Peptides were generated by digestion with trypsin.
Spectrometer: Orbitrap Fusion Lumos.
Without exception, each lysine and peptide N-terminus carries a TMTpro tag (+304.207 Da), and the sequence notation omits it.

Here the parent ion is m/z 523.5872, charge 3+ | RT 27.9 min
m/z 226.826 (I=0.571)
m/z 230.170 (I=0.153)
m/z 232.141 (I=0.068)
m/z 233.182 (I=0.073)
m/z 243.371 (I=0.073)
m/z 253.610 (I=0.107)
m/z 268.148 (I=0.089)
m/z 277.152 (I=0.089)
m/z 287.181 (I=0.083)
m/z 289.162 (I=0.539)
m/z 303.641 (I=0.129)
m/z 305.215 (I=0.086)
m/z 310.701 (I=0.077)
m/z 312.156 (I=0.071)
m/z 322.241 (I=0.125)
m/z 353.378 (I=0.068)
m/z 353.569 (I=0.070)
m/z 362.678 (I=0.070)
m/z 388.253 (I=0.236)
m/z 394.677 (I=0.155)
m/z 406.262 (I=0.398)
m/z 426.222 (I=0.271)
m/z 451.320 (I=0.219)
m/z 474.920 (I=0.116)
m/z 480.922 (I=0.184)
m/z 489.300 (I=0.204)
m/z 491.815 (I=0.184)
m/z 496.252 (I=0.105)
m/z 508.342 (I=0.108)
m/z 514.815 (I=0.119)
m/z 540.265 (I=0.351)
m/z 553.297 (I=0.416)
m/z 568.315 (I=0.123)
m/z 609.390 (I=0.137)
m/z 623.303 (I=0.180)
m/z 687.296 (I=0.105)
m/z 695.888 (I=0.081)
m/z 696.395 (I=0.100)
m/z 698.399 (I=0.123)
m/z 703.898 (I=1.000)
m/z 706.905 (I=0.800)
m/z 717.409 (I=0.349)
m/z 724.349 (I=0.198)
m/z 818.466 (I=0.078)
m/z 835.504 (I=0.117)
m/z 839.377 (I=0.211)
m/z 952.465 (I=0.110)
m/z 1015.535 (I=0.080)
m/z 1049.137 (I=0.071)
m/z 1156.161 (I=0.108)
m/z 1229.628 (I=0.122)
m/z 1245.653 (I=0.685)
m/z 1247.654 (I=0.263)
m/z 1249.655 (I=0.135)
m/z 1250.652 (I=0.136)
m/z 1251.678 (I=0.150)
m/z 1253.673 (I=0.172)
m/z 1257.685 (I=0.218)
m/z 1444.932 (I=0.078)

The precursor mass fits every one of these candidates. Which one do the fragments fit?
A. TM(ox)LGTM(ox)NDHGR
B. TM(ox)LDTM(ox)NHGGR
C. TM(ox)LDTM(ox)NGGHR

Final answer: B, TM(ox)LDTM(ox)NHGGR.

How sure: 99%
Fragment matches: 232.14 = y2; 289.16 = y3; 305.22 = whole tag; 362.68 = y7-CH4SO 2+; 394.68 = y7 2+; 406.26 = b1; 426.22 = y4; 489.30 = b2-CH4SO; 540.27 = y5; 553.30 = b2; 623.30 = y6-CH4SO; 687.30 = y6; 717.41 = b4-CH4SO; 724.35 = y7-CH4SO; 839.38 = y8-CH4SO; 952.47 = y9-CH4SO